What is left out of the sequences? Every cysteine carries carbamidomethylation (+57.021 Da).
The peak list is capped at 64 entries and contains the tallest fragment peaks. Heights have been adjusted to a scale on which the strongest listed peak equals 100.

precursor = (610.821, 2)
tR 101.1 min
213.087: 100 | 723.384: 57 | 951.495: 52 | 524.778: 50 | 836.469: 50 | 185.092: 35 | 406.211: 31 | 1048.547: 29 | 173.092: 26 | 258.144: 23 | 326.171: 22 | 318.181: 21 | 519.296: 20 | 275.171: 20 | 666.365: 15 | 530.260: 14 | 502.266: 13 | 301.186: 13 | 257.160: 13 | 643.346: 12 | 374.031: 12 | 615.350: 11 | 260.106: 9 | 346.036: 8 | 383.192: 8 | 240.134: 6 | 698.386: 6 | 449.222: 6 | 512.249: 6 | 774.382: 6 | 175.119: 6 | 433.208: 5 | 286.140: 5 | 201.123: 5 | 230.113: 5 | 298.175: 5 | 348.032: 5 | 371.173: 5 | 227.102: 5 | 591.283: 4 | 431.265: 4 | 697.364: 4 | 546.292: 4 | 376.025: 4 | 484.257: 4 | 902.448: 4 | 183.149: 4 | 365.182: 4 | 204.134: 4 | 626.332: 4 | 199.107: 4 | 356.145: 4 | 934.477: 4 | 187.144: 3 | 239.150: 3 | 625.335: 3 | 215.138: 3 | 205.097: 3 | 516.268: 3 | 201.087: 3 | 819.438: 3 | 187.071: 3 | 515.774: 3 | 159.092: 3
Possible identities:
1) TAPDLGFLMQK 0.99
PTMs: none
Molecular formula: C55H89N13O16S
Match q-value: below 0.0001
From protein: Segregation and condensation protein B (scpB, Q5LQJ0)
Position in protein: 80-90
Order not fixed by the main ion series: T1-A2, Q10-K11
Peak assignments: [(173.092, "b2"), (185.092, "internal PD-CO"), (205.097, "internal GF"), (213.087, "internal PD"), (257.160, "y2-H2O"), (258.144, "y2-NH3"), (260.106, "internal MQ"), (275.171, "y2"), (286.140, "internal DLG"), (318.181, "internal LGF"), (326.171, "internal PDL"), (383.192, "internal PDLG"), (406.211, "y3"), (431.265, "internal LGFL"), (433.208, "internal DLGF"), (449.222, "internal GFLM"), (502.266, "y4-NH3"), (515.774, "y9-H2O 2+"), (516.268, "y9-NH3 2+"), (519.296, "y4"), (524.778, "y9 2+"), (530.260, "internal PDLGF"), (643.346, "internal PDLGFL"), (666.365, "y5"), (723.384, "y6"), (819.438, "y7-NH3"), (836.469, "y7"), (934.477, "y8-NH3"), (951.495, "y8"), (1048.547, "y9")]

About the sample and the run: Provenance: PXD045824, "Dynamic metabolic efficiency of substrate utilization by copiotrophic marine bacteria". Species listed for the study: Alteromonas macleodii and Ruegeria pomeroyi DSS-3. Experimental condition: strain: DSS-3; material: cells; medium: acetate. Proteins were subjected to digestion with trypsin. MS instrument: Orbitrap Fusion.